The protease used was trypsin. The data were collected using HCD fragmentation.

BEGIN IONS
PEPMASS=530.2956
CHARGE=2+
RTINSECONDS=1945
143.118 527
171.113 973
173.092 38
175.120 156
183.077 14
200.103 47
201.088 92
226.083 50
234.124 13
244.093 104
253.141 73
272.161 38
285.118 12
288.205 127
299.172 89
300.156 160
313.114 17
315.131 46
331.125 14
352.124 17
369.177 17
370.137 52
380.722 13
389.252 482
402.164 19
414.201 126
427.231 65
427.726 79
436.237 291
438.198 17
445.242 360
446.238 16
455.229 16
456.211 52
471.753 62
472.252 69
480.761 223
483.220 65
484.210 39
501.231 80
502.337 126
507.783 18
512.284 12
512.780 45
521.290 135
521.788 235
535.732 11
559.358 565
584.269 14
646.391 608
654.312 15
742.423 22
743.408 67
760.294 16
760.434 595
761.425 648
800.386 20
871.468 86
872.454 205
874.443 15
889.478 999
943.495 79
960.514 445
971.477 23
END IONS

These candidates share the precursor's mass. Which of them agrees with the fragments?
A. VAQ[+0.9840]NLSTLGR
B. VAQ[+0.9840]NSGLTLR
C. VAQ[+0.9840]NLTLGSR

Candidate B. Number of matched b and y ions: 11 for A, 16 for B and 11 for C.

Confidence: near certain, 98%
Marked peaks:
889.478,y8
171.113,b2
646.391,y6
760.434,y7
559.358,y5
143.118,a2
389.252,y3
960.514,y9
445.242,y8^2
436.237,y8-H2O^2
480.761,y9^2
872.454,y8-NH3
300.156,b3
175.120,y1
521.290,prec-H2O^2
288.205,y2
502.337,y4
414.201,b4
244.093,internal-Q[+0.9840]N
201.088,internal-AQ[+0.9840]
871.468,y8-H2O
501.231,b5
943.495,y9-NH3
472.252,y9-NH3^2
743.408,y7-NH3
483.220,b5-H2O
471.753,y9-H2O^2
315.131,internal-AQ[+0.9840]N
484.210,b5-NH3
173.092,internal-AQ[+0.9840]-CO
272.161,a3
742.423,y7-H2O
402.164,internal-AQ[+0.9840]NS
313.114,internal-Q[+0.9840]NS-H2O
654.312,b7-NH3
331.125,internal-Q[+0.9840]NS
380.722,y7^2